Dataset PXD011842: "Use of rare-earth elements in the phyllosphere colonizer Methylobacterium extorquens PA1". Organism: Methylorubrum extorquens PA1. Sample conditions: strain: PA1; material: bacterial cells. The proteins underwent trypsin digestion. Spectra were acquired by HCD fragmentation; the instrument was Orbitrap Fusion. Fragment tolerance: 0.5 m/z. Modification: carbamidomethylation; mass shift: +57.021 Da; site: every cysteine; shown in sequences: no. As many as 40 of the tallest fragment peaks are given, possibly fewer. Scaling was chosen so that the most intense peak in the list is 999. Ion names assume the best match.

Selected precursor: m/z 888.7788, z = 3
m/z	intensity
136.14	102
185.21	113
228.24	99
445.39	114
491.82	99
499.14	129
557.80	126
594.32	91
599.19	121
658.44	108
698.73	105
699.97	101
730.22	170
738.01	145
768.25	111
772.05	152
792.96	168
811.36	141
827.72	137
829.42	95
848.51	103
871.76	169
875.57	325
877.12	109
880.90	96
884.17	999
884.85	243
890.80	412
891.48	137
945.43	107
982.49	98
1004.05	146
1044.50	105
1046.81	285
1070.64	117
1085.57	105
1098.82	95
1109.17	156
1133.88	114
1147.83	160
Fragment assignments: no assignments
Top hit: unassigned